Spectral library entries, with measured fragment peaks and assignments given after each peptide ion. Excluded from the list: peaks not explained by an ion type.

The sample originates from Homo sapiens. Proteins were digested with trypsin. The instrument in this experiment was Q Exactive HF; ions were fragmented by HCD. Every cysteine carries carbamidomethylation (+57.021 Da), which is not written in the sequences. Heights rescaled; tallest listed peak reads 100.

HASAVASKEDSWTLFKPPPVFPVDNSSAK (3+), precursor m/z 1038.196
276.171 11 internal FK
296.136 4 b3
349.161 3 b4-H2O
367.173 8 b4
391.234 3 internal PPPV
438.247 4 a5
466.241 15 b5
506.257 7 y5
537.278 9 b6
538.300 7 internal PPPVF
580.802 4 y11^2+
621.287 5 y6
624.312 4 b7
629.327 26 y12^2+
676.817 4 b13-H2O^2+
677.853 43 y13^2+
685.814 4 b13^2+
733.357 8 b14-H2O^2+
741.900 4 y14^2+
752.400 6 b8
806.890 5 b15-H2O^2+
807.389 5 b15-NH3^2+
815.897 5 b15^2+
817.405 26 y8
863.434 3 b9-H2O
879.949 5 b16^2+
928.470 7 b17^2+
947.454 3 y9-NH3
964.472 12 y9
996.475 8 b10
1032.515 3 parent-NH3^3+
1160.592 22 y11
1257.646 29 y12
1269.588 4 b12
1336.689 7 y13-H2O
1352.633 3 b13-H2O
1354.700 100 y13
1370.635 4 b13
1482.800 6 y14
1629.874 4 y15
1630.800 11 b15
1758.880 14 b16
Match probability: 99%

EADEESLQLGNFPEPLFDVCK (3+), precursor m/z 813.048
172.071 7 internal GN
173.092 5 a2
183.077 6 b2-H2O
183.149 10 internal PL-CO
199.108 16 internal PE-CO
211.144 9 internal PL
227.102 25 internal PE
242.150 6 internal LQ
245.076 17 internal DE
259.092 5 internal EE
285.157 9 internal LGN
298.102 9 b3-H2O
307.143 18 y2
316.114 4 b3
358.213 4 internal PLF
374.120 8 internal DEE
406.213 12 y3
427.145 8 b4-H2O
432.224 5 internal LGNF
439.725 15 y7^2+
445.154 6 b4
473.240 24 internal PLFD
521.239 16 y4
552.773 8 y9^2+
556.189 7 b5-H2O
572.309 10 internal PLFDV
574.202 5 b5
626.305 5 y10^2+
643.218 10 b6-H2O
661.233 7 b6
668.307 28 y5
699.332 9 internal PEPLFD
732.342 4 internal PLFDVC
756.303 8 b7-H2O
774.310 6 b7
781.395 8 y6
878.443 100 y7
902.372 8 b8
989.479 7 y8-H2O
997.452 4 b9-H2O
1007.486 9 y8
1015.467 5 b9
1104.539 75 y9
1251.605 5 y10
1252.605 6 y10 M+1
1422.678 5 y12
Match probability: 99%

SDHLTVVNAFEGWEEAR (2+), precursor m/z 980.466
175.119 11 y1
223.155 8 internal HL-CO
246.155 16 y2
251.151 16 internal HL
322.114 42 b3-H2O
340.125 100 b3
352.198 5 internal HLT
375.198 9 y3
425.211 11 b8-NH3^2+
453.209 37 b4
536.245 37 b5-H2O
554.256 33 b5
625.328 6 a6
635.315 37 b6-H2O
653.323 19 b6
734.386 7 b7-H2O
747.339 33 y6
752.396 14 b7
876.385 12 y7
879.438 8 y15^2+
937.471 10 b9
971.958 7 parent-NH3^2+
1023.449 23 y8
1094.493 21 y9
1191.509 9 y10-NH3
1208.533 58 y10
1307.603 79 y11
1406.671 38 y12
1490.704 8 y13-NH3
1507.717 83 y13
1620.803 23 y14
Match probability: 99%

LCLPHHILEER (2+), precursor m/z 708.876
102.055 31 E immonium
110.072 94 H immonium
112.088 10 R-NH3 immonium
175.119 75 y1
246.127 19 a2
274.122 95 b2
304.161 36 y2
372.178 9 internal PHH
398.719 18 y6^2+
467.249 37 y7^2+
485.260 9 internal LPHH
515.776 46 y8^2+
546.288 23 y4
659.377 37 y5
796.432 83 y6
1030.544 100 y8
1143.623 19 y9
Match probability: 99%

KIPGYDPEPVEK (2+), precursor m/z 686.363
129.102 100 y1-H2O
130.087 8 y1-NH3
136.076 11 Y immonium
147.113 13 y1
242.187 7 b2
258.145 6 y2-H2O
276.155 5 y2
318.145 6 internal PGY
326.171 9 internal EPV
433.172 32 internal PGYD
472.277 31 y4
565.772 30 y10^2+
659.267 10 internal PGYDPE
698.372 49 y6
976.459 5 y8
1033.479 11 y9
1130.535 26 y10
Match probability: 99%